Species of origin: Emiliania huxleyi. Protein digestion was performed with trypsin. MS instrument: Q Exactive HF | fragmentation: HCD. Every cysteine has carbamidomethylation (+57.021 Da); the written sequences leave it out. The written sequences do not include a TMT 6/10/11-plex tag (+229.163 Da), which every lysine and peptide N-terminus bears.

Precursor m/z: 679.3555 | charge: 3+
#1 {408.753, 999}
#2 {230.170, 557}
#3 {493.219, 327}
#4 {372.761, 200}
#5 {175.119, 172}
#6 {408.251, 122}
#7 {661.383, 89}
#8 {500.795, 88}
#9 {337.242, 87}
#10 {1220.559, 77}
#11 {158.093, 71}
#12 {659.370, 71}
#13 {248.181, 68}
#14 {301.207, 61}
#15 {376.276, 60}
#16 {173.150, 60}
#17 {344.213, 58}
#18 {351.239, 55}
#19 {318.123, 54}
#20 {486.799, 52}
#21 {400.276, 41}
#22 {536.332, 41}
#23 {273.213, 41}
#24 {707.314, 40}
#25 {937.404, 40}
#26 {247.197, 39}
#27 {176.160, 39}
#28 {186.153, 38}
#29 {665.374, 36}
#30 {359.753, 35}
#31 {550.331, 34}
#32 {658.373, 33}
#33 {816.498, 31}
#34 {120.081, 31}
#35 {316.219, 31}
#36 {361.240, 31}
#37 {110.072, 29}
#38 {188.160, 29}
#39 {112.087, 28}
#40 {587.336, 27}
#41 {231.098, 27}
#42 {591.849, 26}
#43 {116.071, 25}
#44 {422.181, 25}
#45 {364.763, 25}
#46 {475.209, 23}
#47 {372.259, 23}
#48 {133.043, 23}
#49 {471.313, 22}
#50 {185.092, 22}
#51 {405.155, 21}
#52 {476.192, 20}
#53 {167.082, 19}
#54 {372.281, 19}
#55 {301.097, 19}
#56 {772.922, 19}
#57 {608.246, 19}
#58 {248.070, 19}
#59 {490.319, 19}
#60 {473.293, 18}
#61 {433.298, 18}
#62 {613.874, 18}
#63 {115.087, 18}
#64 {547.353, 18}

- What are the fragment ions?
  immonium R-NH3 112.087, immonium C(cam) 133.043, y1-NH3 158.093, int. PS-H2O 167.082, y1 175.119, int. PS 185.092, tag ion 230.170, int. TE 231.098, int. SC 248.070, a1 316.219, y2-NH3 318.123, b1 344.213, b2^2 351.239, y3-NH3 405.155, b3^2 408.753, y3 422.181, int. KD 473.293, y4-H2O 475.209, y4-NH3 476.192, y4 493.219, b5^2 500.795, b6^2 550.331, b7-H2O^2 591.849, y5 608.246, b8^2 665.374, y6 707.314, b3 816.498, y8 937.404, y11 1220.559

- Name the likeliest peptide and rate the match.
  NKDPSVTEVDASCR
Match confidence: confident, 99%
Alternative assignments: n/a